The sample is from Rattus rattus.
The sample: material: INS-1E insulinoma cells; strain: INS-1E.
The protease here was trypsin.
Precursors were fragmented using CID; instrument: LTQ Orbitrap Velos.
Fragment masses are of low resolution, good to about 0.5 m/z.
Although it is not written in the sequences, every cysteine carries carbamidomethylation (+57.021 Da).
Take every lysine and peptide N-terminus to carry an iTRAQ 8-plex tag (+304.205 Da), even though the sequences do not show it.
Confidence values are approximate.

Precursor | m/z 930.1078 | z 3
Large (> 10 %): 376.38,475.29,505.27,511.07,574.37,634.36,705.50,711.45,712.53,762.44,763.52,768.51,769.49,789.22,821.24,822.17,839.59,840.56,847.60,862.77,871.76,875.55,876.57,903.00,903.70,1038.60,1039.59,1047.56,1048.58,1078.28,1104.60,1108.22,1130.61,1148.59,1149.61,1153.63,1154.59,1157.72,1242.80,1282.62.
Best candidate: AEEAGIGDTPNM[+15.9949]EDQAAGHVTQAR 0.99
Chemical formula: C106[13C]7H182N35[15N]O44S; Monoisotopic mass: 2787.3037 Da; Mass error: -0.7 ppm; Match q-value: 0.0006; Observed mass: 2787.302 Da
Peak labels:
* 475.29 = y4
* 574.37 = y5
* 711.45 = y6
* 768.51 = y7
* 839.59 = y8
* 1038.60 = y10
* 1153.63 = y11
* 1282.62 = y12
* 821.24 = y15++
* 871.76 = y16++
* 1078.28 = y21++
* 376.38 = b1
* 505.27 = b2
* 634.36 = b3
* 705.50 = b4
* 762.44 = b5
* 875.55 = b6
* 1047.56 = b8
* 1148.59 = b9
* 1108.22 = b19++
* 1157.72 = b20++
* 1130.61 = b9-H2O
* 712.53 = y6 isotope
* 763.52 = b5 isotope
* 769.49 = y7 isotope
* 840.56 = y8 isotope
* 876.57 = b6 isotope
* 1048.58 = b8 isotope
* 1149.61 = b9 isotope
* 1154.59 = y11 isotope